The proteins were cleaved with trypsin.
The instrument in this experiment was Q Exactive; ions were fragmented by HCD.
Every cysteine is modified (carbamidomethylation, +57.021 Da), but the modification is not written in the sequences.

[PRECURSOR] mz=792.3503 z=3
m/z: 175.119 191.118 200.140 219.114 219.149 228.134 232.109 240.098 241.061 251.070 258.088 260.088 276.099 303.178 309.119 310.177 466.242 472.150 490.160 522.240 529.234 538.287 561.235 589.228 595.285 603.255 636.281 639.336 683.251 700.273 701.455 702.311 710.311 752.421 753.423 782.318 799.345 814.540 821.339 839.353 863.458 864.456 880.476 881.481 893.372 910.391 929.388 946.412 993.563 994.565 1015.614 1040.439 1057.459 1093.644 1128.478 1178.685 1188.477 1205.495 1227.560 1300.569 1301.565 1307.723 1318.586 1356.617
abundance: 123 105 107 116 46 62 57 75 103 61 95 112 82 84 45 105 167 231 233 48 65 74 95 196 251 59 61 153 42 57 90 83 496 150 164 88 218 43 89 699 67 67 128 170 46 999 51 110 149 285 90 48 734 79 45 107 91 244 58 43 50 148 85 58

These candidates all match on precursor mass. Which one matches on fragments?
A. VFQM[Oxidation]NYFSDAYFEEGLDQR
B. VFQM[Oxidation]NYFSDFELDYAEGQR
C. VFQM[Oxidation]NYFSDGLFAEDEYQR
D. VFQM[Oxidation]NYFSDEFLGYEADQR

C
Compare the matched b and y ions: 7 for A, 7 for B, 16 for C and 7 for D.

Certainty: almost certain, 99%
Peak labels:
* 175.119 = y1
* 191.118 = int. FA-CO
* 219.114 = int. FA
* 219.149 = a2
* 260.088 = int. SDG
* 303.178 = y2
* 466.242 = y3
* 522.240 = b4
* 529.234 = y8(2+)
* 595.285 = y4
* 636.281 = b5
* 710.311 = y5
* 782.318 = b6-NH3
* 799.345 = b6
* 821.339 = y6-H2O
* 839.353 = y6
* 893.372 = y7-NH3
* 910.391 = y7
* 929.388 = b7-NH3
* 946.412 = b7
* 1040.439 = y8-NH3
* 1057.459 = y8
* 1188.477 = b10-NH3
* 1205.495 = b10
* 1227.560 = y10
* 1300.569 = b11-H2O
* 1301.565 = b11-H2O 13C
* 1318.586 = b11